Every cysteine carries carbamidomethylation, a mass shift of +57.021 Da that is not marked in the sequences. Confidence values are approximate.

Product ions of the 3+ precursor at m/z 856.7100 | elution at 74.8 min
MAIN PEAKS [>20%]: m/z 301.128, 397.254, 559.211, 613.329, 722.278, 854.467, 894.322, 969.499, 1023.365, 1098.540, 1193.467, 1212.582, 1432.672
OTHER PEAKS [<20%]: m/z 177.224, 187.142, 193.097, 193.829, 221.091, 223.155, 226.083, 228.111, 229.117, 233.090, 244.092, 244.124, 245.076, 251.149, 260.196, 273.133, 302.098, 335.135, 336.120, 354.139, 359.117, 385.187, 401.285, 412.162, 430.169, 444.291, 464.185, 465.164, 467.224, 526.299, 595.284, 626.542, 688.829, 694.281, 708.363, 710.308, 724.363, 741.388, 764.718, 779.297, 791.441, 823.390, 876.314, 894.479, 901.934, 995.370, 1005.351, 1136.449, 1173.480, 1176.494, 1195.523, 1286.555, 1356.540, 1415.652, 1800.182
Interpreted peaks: 260.20: y2+; 397.25: y3+; 526.30: y4+; 613.33: y5+; 741.39: y6+; 854.47: y7+; 969.50: y8+; 1098.54: y9+; 1212.58: y10+; 1432.67: y12+; 301.13: b2+; 430.17: b3+; 559.21: b4+; 722.28: b5+; 779.30: b6+; 894.32: b7+; 1023.37: b8+; 1136.45: b9+; 1193.47: b10+; 1356.54: b11+; 724.36: y6-NH3+; 1415.65: y12-NH3+; 412.16: b3-H2O+; 876.31: b7-H2O+; 1005.35: b8-H2O+; 273.13: a2+; 694.28: a5+; 995.37: a8+; 193.10: internal-YG-CO; 221.09: internal-YG; 223.16: internal-HI-CO; 226.08: internal-NE-H2O; 229.12: internal-DL; 244.09: internal-NE; 245.08: internal-DE; 251.15: internal-HI; 302.10: internal-GDE; 335.14: internal-GYN; 336.12: internal-YGD; 354.14: internal-SEH; 359.12: internal-NED; 465.16: internal-EYGD; 467.22: internal-SEHI
Peptide candidates:
* HYEEYGDEIGYNEDLQSEHIK, confident
Modified residues: none | Molecular formula: C112H158N28O42 | Monoisotopic mass: 2567.1088 Da | Share of listed intensity explained: 86% | Neutral mass: 2567.108 Da

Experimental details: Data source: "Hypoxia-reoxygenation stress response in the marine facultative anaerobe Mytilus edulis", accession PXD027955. The biological source of the sample is Mytilus edulis. Sample conditions: material: digestive gland mitochondria; extract: phosphoprotein enrichment; treatment: normoxic control. Peptides were generated by digestion with trypsin. Data were collected on Q Exactive.